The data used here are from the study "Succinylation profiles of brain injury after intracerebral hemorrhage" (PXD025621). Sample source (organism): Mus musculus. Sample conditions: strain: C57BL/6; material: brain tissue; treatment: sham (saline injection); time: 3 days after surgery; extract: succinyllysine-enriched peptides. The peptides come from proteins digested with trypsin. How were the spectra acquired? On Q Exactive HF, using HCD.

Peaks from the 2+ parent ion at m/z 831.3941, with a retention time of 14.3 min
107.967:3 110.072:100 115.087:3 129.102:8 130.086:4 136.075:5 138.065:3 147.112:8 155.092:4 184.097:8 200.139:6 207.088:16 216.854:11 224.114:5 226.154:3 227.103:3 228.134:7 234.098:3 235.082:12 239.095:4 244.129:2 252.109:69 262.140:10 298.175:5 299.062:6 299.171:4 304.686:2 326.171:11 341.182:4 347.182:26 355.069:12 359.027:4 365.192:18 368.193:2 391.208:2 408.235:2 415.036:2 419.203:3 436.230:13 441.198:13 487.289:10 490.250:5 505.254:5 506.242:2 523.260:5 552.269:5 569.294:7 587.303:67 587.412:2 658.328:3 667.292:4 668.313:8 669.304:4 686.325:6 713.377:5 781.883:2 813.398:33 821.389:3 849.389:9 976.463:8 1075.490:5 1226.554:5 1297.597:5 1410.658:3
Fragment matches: y1 (147.112), y2 (262.140), y3 (490.250), y4 (587.303), y6 (813.398), y7 (976.463), y9 (1226.554), y10 (1297.597), b2 (252.109), b3 (365.192), b4 (436.230), b5 (523.260), b6 (686.325), b7 (849.389), b9 (1075.490), y1-H2O (129.102), y1-NH3 (130.086), y2-H2O (244.129), y4-H2O (569.294), b2-H2O (234.098), b2-NH3 (235.082), b3-H2O (347.182), b4-NH3 (419.203), b5-H2O (505.254), b6-H2O (668.313), b6-NH3 (669.304), a2 (224.114), a4 (408.235), a6 (658.328), a7 (821.389), internal NL-CO (200.139), internal PE (227.103), internal NL (228.134), internal PK[Succinyl]-CO (298.175), internal NLA (299.171), internal PK[Succinyl] (326.171), internal PK[Succinyl]D (441.198), internal PEPK[Succinyl] (552.269), internal PEPK[Succinyl]D (667.292), immonium H (110.072), immonium Y (136.075)
Sequence: HNLASYYPEPK[Succinyl]DK
Confidence in the match: 99%
PTMs: succinylation on K11; Elemental formula: C75H108N18O25; Precursor error: +0.2 ppm; Matched intensity: 82%; Bonds covered: 10 of 12; Source protein: NADP-dependent malic enzyme, mitochondrial (Me3, Q8BMF3); Location: 559-571; Neutral mass: 1660.774 Da; Order not shown by the fragments: H1-N2, P8-E9